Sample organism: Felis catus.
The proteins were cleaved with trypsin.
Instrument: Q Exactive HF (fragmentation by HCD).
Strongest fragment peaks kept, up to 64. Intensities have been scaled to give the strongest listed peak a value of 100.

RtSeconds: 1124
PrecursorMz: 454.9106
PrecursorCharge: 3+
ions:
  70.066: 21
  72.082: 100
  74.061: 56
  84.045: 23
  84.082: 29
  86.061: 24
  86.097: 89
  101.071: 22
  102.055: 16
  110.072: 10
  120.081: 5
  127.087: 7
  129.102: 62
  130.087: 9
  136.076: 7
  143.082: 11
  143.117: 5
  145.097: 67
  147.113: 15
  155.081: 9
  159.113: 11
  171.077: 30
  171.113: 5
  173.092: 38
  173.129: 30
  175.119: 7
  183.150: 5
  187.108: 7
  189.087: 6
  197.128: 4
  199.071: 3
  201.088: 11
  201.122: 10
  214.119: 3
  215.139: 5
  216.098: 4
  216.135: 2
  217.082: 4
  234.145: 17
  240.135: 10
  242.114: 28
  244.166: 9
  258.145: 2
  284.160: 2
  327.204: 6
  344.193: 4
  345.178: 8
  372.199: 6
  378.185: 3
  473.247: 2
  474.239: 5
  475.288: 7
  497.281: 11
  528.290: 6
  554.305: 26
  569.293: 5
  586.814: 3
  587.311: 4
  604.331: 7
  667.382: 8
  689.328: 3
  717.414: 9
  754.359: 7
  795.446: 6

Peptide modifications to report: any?
No.

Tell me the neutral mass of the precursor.
1361.710 Da, found by subtracting 1.00728 from the m/z and multiplying the difference by 3.

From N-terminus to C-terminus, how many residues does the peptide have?
Number of residues: 12.

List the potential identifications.
TAESEKLELQSK
Est. probability: 99%

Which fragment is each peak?
147.11 (y1 +K) | 74.06 (y1(2+)) | 234.15 (y2 +S) | 475.29 (y4 +LQ) | 604.33 (y5 +E) | 717.41 (y6 +L) | 173.09 (b2 +TA) | 129.10 (y1-H2O) | 130.09 (y1-NH3) | 216.14 (y2-H2O) | 344.19 (y3-H2O) | 345.18 (y3-NH3) | 586.81 (y10-H2O(2+)) | 155.08 (b2-H2O) | 145.10 (a2) | 84.05 (immonium E-H2O) | 84.08 (immonium K-NH3) | 86.10 (immonium L/I) | 101.07 (immonium Q) | 102.06 (immonium E)

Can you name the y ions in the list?
y1, y2, y4, y5 and y6.